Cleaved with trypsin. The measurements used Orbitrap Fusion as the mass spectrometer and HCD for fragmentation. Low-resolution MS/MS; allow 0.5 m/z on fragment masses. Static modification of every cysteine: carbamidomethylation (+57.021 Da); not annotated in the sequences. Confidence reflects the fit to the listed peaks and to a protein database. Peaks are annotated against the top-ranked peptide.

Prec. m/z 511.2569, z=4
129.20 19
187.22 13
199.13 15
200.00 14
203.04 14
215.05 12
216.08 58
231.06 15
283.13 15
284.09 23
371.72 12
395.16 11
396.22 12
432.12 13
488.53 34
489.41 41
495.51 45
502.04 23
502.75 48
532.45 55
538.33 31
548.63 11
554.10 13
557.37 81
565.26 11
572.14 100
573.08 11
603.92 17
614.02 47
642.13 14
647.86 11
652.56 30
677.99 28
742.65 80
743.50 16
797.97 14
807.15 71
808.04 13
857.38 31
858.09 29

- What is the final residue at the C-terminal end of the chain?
  Arginine (R)

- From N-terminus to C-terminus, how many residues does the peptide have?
  17 residues in total.

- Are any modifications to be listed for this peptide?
  No modifications to list.

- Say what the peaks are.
  565.26  y4
283.13  y4^2
396.22  y6^2 +PE
488.53  y8^2 +NA
557.37  y9^2 +H
614.02  y10^2 +L
677.99  y11^2 +Q
742.65  y12^2 +E
495.51  y12^3
807.15  y13^2 +E
538.33  y13^3
857.38  y14^2 +T
572.14  y14^3
647.86  y16^3 +NI
216.08  b2 +TN
797.97  y13-H2O^2
199.13  b2-NH3

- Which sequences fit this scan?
  TNITEEQLHNAPEFSRR [99%]

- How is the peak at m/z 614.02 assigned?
  The ion y10^2 accounts for m/z 614.02: the last 10 residues (LHNAPEFSRR), charge 2+.

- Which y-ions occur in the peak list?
  y4, y6, y8, y9, y10, y11, y12, y13, y14 and y16.